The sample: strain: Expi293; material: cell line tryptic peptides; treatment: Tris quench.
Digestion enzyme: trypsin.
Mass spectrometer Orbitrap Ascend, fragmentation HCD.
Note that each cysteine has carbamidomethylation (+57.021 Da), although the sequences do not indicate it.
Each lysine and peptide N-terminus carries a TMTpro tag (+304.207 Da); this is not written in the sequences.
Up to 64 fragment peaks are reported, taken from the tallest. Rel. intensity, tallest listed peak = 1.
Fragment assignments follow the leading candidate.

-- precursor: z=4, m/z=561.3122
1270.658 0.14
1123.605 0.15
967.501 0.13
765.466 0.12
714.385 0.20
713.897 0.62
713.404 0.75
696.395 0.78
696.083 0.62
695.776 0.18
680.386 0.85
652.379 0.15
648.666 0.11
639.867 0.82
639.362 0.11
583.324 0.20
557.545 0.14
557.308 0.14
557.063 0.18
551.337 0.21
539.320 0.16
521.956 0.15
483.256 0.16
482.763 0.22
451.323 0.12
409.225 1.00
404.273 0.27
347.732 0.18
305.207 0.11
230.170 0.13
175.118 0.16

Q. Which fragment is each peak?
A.
175.118	y1 +R
347.732	y3^2+ +KS
583.324	y7^2+
639.867	y8^2+ +L
713.404	y9^2+ +F
404.273	b1 +V
680.386	b3 +FE
409.225	b4^2+ +H
482.763	b5^2+ +F
557.063	parent-17^4+

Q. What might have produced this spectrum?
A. VFEHFLENLDKSR
ID confidence: 99%

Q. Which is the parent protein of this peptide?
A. DNA primase small subunit (PRIM1, P49642, Homo sapiens), residues 394 to 406.

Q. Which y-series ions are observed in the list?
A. y1, y3, y7, y8 and y9.

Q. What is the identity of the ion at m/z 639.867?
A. For m/z 639.867, the assignment is y8^2+: the last 8 residues (LENLDKSR), charge 2+.